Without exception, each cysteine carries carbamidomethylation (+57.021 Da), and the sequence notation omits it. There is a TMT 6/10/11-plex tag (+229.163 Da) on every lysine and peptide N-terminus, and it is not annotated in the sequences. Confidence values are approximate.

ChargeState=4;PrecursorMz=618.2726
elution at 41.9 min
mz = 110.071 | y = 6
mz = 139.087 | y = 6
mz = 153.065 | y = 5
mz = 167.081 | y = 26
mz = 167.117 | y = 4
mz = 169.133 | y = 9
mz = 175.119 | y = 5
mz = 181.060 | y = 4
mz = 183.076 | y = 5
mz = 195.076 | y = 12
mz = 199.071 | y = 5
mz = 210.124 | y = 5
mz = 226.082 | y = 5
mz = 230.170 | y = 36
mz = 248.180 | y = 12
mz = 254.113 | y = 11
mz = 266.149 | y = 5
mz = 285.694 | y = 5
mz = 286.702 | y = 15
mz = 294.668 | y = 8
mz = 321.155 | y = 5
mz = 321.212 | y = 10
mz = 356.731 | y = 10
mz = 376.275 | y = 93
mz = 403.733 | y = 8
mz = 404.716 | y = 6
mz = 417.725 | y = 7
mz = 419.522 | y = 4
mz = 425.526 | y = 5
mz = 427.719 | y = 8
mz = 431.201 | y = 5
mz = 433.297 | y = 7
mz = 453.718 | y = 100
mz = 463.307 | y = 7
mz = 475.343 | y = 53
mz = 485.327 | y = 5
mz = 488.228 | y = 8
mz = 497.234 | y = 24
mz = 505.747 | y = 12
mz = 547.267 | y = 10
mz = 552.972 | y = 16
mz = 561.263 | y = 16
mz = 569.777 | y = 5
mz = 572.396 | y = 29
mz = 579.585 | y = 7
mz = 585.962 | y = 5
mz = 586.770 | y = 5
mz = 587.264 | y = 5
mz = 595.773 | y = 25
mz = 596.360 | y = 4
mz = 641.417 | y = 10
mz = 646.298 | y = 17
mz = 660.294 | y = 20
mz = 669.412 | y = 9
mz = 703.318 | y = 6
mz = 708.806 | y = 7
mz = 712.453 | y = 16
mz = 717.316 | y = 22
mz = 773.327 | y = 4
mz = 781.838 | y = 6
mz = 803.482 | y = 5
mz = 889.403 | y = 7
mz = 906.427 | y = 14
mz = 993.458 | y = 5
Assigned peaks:
230.170  intact tag
286.702  y(3) 2+
321.212  y(4)-H3PO4 2+
356.731  y(5)-H3PO4 2+
376.275  y(1)
453.718  b(6) 2+
475.343  y(2)
488.228  b(7)-H2O 2+
497.234  b(7) 2+
561.263  b(8) 2+
572.396  y(3)
595.773  b(9)-H3PO4 2+
641.417  y(4)-H3PO4
660.294  b(10)-H3PO4 2+
712.453  y(5)-H3PO4
717.316  b(11)-H3PO4 2+
781.838  b(12)-H3PO4 2+
889.403  b(6)-NH3
906.427  b(6)
993.458  b(7)
Sequence: RSCGTDSQS[Phospho]ENEAS[Phospho]PVK [0.99]
Mods: phosphorylation on S9 and phosphorylation on S14
Calculated mass: 2469.0650 Da
Precursor error: -1.5 ppm
Intensity explained: 62%
Source protein: AN1-type zinc finger protein 3 (ZFAND3, Q9H8U3)
Order taken from the database: R1-D6, S9-S14

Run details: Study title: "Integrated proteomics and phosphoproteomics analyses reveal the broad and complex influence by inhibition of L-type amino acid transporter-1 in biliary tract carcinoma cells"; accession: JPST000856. Species sampled: Homo sapiens. Sample details: strain: KKU-055; material: biliary tract cancer cells; extract: IMAC phosphopeptide enrichment. Enzyme: trypsin. Instrument: Q Exactive.